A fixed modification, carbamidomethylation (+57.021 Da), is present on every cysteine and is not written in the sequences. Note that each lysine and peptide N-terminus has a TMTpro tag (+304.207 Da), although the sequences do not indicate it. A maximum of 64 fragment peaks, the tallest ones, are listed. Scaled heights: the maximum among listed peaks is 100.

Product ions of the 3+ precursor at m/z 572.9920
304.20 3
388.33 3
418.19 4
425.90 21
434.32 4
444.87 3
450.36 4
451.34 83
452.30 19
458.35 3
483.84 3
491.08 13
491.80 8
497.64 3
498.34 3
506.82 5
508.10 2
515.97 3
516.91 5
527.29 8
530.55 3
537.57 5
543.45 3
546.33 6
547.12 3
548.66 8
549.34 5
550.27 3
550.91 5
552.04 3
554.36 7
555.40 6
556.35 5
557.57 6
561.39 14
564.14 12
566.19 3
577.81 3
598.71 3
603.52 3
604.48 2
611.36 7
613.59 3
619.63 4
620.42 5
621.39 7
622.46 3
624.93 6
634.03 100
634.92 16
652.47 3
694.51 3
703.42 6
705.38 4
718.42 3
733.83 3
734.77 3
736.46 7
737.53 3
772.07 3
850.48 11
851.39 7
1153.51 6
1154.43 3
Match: IGNNFMDGLK, probability 99%
Mods: only the fixed ones | Calculated mass: 1715.9526 Da | Precursor mass error: +0.9 ppm | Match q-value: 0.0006 | Taxon: Homo sapiens | Precursor neutral mass: 1715.954 Da | Stretches of unproven order: I1-N4
Ion assignments: {"425.90": "b5++", "451.34": "y1+", "452.30": "y1+ 13C", "491.08": "b6++", "548.66": "b7++", "561.39": "a3+", "621.39": "y3+", "622.46": "y3+ 13C", "634.03": "b9++", "703.42": "b4+", "718.42": "y4-H2O+", "736.46": "y4+", "737.53": "y4+ 13C", "850.48": "b5+", "851.39": "b5+ 13C", "1153.51": "b8+", "1154.43": "b8+ 13C"}

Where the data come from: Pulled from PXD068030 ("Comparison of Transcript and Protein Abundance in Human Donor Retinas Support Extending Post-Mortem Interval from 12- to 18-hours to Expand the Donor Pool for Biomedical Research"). The origin of the sample is Homo sapiens. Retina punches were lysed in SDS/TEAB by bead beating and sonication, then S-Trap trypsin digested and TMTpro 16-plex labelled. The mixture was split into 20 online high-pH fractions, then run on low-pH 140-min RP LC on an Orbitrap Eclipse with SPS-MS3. Sample conditions: material: retina (macular punch inferior to fovea); mixed in multiplex: post-mortem interval 12 h and 18 h, 7 donors; fraction: high pH fraction 32% acetonitrile. Cleaved with trypsin. Mass spectrometer Orbitrap Eclipse, fragmentation CID. Fragment m/z values are accurate only to about 0.5.